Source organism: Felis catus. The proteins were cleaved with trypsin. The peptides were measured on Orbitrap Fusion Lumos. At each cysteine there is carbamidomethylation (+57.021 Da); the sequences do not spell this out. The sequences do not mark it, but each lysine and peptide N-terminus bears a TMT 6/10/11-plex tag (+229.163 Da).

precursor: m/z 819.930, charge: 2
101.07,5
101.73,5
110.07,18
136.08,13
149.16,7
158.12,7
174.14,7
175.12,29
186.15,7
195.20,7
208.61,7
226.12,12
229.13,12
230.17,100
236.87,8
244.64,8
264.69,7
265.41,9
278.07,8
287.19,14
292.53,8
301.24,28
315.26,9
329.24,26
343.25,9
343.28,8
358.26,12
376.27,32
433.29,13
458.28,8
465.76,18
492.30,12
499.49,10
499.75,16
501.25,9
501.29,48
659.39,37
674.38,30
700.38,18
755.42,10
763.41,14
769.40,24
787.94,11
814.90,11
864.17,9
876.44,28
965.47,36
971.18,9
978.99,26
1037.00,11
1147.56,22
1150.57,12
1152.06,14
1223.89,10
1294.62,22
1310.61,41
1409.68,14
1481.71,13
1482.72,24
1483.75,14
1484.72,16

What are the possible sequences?
VYGVDSDLSEVAR (99%)

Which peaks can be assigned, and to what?
y1: 175.12
y6: 674.38
y8: 876.44
y11: 1147.56
y12: 1310.61
b1: 329.24
b2: 492.30
b5: 763.41
b7: 965.47
b10: 1294.62
y2-NH3: 229.13
a1: 301.24
immonium Y: 136.08
intact tag: 230.17

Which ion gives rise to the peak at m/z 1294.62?
mz=1294.62; ion=b10; description=the first 10 residues (VYGVDSDLSE), charge 1+

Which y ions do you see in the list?
y1, y6, y8, y11 and y12.

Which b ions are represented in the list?
b1, b2, b5, b7 and b10.